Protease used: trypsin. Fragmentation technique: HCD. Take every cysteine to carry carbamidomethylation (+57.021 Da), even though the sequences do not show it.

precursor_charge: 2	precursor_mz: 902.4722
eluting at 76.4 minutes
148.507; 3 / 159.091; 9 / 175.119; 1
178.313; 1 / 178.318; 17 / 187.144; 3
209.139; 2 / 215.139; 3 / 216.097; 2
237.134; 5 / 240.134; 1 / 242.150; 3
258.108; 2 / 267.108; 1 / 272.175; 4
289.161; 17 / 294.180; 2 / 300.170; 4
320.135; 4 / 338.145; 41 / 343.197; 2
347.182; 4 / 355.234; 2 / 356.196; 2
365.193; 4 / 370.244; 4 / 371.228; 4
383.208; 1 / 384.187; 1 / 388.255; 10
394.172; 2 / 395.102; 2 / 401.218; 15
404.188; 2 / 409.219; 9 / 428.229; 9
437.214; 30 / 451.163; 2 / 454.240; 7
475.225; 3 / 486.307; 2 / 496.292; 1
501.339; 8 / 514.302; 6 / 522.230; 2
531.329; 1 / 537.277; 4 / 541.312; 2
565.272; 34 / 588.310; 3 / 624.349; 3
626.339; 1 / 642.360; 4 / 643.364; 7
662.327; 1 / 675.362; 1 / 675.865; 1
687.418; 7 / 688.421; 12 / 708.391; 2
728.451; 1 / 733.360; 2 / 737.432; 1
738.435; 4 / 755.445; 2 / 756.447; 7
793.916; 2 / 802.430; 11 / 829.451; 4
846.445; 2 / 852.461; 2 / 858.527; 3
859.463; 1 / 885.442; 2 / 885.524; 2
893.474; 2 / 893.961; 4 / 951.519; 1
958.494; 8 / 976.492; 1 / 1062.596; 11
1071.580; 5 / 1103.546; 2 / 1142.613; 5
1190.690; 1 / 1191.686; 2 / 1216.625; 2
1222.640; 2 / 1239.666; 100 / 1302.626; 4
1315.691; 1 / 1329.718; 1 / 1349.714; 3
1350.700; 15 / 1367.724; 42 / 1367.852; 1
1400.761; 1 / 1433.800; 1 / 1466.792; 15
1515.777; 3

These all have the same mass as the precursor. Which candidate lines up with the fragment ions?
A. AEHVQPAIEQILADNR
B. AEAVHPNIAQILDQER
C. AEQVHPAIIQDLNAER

Choose A, AEHVQPAIEQILADNR. Matched b and y fragment ions: 24 for A, 2 for B and 11 for C.

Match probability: 99%
Ions assigned: y1 at 175.119; y2 at 289.161; y3 at 404.188; y4 at 475.225; y5 at 588.310; y7 at 829.451; y8 at 958.494; y9 at 1071.580; y10 at 1142.613; y11 at 1239.666; y12 at 1367.724; y13 at 1466.792; y14(2+) at 802.430; b3 at 338.145; b4 at 437.214; b5 at 565.272; b6 at 662.327; b7 at 733.360; b8 at 846.445; b10 at 1103.546; b11 at 1216.625; b12 at 1329.718; b13 at 1400.761; b14 at 1515.777; y11-NH3 at 1222.640; y12-H2O at 1349.714; y12-NH3 at 1350.700; y12-H2O(2+) at 675.362; y14-NH3(2+) at 793.916; b3-H2O at 320.135; a4 at 409.219; a5 at 537.277; parent-NH3(2+) at 893.961; internal-HV-CO at 209.139; internal-HV at 237.134; internal-QI at 242.150; internal-EH at 267.108; internal-QIL at 355.234; internal-HVQ at 365.193; y12-H2O(2+) M+1 at 675.865
Looks chimeric with: AADINQKPIGTGPFVFK (2+, m/z 902.00): b3 at 258.108; y2 at 294.180; y8 at 852.461; b9 at 951.519; y10 at 1062.596; y11 at 1190.690